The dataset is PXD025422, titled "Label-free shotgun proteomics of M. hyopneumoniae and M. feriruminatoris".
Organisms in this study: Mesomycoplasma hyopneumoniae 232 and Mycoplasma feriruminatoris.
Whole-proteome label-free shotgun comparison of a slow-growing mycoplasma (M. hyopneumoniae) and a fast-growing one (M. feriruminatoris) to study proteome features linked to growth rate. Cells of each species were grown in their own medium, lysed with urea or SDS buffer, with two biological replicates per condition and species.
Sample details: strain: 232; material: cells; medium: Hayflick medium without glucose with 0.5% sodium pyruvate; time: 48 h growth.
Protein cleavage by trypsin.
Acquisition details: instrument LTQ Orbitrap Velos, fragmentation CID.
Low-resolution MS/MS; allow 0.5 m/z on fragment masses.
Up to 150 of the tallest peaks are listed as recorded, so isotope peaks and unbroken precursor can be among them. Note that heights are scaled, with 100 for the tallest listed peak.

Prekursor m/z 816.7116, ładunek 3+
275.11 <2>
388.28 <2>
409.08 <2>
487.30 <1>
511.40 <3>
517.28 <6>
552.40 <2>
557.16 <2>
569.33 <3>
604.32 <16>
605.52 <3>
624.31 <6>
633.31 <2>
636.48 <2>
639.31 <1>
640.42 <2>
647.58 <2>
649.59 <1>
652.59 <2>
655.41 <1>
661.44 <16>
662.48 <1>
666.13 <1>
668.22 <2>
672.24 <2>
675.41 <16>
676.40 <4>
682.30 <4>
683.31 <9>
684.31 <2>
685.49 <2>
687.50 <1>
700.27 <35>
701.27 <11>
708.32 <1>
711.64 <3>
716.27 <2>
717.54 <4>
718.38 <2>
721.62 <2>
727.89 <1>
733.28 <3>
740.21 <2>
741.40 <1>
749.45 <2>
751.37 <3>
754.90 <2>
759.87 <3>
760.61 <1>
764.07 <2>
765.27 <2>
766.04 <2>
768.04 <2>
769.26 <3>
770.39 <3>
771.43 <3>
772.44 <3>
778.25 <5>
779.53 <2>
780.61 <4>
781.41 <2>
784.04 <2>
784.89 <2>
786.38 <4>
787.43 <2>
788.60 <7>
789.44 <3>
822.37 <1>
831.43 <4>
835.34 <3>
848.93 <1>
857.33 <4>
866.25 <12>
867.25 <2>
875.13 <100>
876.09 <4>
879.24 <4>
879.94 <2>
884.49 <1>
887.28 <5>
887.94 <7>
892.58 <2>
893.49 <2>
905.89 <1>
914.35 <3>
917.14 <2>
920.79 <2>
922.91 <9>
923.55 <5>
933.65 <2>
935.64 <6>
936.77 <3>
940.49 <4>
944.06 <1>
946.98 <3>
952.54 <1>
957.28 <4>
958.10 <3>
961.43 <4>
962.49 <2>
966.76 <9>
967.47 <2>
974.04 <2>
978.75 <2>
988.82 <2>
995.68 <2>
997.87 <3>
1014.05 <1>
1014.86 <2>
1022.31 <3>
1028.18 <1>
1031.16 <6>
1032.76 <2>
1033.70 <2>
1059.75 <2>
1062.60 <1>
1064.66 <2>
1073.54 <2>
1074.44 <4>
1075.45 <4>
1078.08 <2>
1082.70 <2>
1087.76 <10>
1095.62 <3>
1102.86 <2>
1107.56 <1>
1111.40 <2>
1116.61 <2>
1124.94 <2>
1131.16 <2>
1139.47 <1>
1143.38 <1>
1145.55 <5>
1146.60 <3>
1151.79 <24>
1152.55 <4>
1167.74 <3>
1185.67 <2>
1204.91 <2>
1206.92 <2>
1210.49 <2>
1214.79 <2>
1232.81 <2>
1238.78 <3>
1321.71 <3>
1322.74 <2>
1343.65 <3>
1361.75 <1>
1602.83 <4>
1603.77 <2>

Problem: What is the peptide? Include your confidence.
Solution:
  YYQNMPPNMASSEFLASEIQK, very strong, 99%

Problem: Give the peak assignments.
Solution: 388.28 y3+ +IQK, 517.28 y4+ +E, 604.32 y5+ +S, 675.41 y6+ +A, 788.60 y7+ +L, 935.64 y8+ +F, 1064.66 y9+ +E, 1238.78 y11+ +SS, 875.13 y16++, 940.49 y17++ +M, 569.33 b4+, 700.27 b5+ +M, 1210.49 b10+, 922.91 b16++, 966.76 b17++ +S, 1031.16 b18++ +E, 1087.76 b19++ +I, 682.30 b5-H2O+, 683.31 b5-NH3+, 866.25 y16-H2O++ or a7+, 1151.79 b20++ or y10+, 605.52 y5+ 13C, 676.40 y6+ 13C, 684.31 b5-NH3+ 13C, 701.27 b5+ 13C, 789.44 y7+ 13C, 936.77 y8+ 13C

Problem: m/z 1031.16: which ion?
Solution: Peak m/z 1031.16 -> b18++: the first 18 residues (YYQNMPPNMASSEFLASE), charge 2+.

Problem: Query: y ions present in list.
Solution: y3, y4, y5, y6, y7, y8, y9, y11, y16 and y17.

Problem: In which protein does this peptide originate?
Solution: Probable cytosol aminopeptidase (pepA, Q600J3, Mesomycoplasma hyopneumoniae), residues 152 to 172.

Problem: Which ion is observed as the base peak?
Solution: Peak m/z 875.13 -> y16++: the last 16 residues (PPNMASSEFLASEIQK), charge 2+.